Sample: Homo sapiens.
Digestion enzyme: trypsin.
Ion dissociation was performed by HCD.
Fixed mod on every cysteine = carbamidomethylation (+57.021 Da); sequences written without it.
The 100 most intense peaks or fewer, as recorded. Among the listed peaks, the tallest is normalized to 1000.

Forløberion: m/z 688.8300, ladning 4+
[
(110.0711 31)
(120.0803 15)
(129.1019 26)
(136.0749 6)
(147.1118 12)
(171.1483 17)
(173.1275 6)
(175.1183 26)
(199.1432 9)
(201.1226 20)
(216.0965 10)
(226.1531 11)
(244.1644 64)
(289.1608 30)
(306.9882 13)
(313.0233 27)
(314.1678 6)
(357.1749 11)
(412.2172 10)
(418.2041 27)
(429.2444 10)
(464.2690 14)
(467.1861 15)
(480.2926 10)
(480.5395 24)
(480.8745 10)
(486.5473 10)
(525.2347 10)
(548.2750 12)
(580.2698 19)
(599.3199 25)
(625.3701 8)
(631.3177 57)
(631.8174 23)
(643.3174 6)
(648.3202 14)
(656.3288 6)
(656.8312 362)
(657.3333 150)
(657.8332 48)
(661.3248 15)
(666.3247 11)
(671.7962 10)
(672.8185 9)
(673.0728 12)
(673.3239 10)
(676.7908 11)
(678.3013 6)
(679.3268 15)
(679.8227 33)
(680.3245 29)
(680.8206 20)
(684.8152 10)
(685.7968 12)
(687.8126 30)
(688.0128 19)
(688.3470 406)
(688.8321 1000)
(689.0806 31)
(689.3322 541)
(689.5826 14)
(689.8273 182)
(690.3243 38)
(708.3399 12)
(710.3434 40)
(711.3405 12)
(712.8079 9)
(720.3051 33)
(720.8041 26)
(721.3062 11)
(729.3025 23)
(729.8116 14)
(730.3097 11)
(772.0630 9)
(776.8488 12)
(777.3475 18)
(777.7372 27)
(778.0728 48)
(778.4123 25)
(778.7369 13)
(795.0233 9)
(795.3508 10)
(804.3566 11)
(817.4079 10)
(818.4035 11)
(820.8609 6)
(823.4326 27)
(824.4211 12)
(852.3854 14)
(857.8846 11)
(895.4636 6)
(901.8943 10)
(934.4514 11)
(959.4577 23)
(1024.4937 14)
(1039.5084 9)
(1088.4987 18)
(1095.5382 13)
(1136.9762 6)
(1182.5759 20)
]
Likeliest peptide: HGGM[Oxidation]RDLHESSFSLSGSQIDDHVPK
Reliability: probable, 90%
Other contenders: none
Monoisotopic mass: 2751.2671 Da
Intensity explained: 14%
Backbone bonds with an ion: 11 of 24
Observed mass: 2751.291 Da
Marked peaks: 147.1118: y1 | 244.1644: y2 | 480.2926: y4 | 710.3434: y6 | 823.4326: y7 | 412.2172: y7++ | 1095.5382: y10 | 548.2750: y10++ | 1182.5759: y11 | 648.3202: y12++ | 525.2347: b9++ | 685.7968: b12++ | 729.3025: b13++ | 486.5473: b13+++ | 857.8846: b16++ | 1136.9762: b21++ | 129.1019: y1-H2O | 226.1531: y2-H2O | 289.1608: y5-H2O++ | 934.4514: y8-NH3 | 676.7908: b12-H2O++ | 720.3051: b13-H2O++ | 776.8488: b14-H2O++ | 777.3475: b14-NH3++ | 820.8609: b15-NH3++ | 672.8185: precursor-CH4SO++++ | 357.1749: int(QID) | 467.1861: int(DDHV) | 110.0711: imm(H) | 120.0803: imm(F) | 673.0728: precursor-CH4SO++++ M+1 | 673.3239: precursor-CH4SO++++ M+2 | 711.3405: y6 M+1 | 720.8041: b13-H2O++ M+1 | 721.3062: b13-H2O++ M+2